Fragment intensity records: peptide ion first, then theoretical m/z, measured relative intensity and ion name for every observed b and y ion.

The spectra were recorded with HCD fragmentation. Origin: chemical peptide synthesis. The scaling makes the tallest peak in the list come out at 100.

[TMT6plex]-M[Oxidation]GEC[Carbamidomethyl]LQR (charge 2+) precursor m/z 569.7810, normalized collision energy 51
pk 175.119 100 [y1]; pk 303.178 9 [y2]; pk 416.262 14 [y3];
pk 434.227 4 [b2]; pk 563.270 7 [b3]; pk 576.292 24 [y4];
pk 705.335 6 [y5]; pk 762.356 38 [y6]

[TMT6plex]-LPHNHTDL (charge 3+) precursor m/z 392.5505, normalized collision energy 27
pk 132.102 28 [y1]; pk 247.129 21 [y2]; pk 289.187 14 [b3²⁺];
pk 343.254 39 [b1]; pk 346.208 16 [b4²⁺]; pk 348.177 4 [y3];
pk 414.738 44 [b5²⁺]; pk 417.199 2 [y7²⁺]; pk 440.307 12 [b2];
pk 465.261 14 [b6²⁺]; pk 522.775 100 [b7²⁺]; pk 577.366 14 [b3];
pk 599.278 5 [y5]; pk 691.409 23 [b4]; pk 736.337 2 [y6]

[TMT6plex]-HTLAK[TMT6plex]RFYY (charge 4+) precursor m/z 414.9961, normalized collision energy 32
pk 182.081 10 [y1]; pk 184.118 21 [b1²⁺]; pk 234.642 5 [b2²⁺];
pk 291.184 2 [b3²⁺]; pk 345.145 4 [y2]; pk 367.229 43 [b1];
pk 389.257 7 [b6³⁺]; pk 438.280 3 [b7³⁺]; pk 468.277 14 [b2];
pk 492.634 4 [b8³⁺]; pk 503.290 10 [y5²⁺]; pk 505.332 3 [b5²⁺];
pk 538.808 100 [y6²⁺]; pk 581.361 1 [b3]; pk 595.350 58 [y7²⁺];
pk 645.874 25 [y8²⁺]; pk 648.314 3 [y4]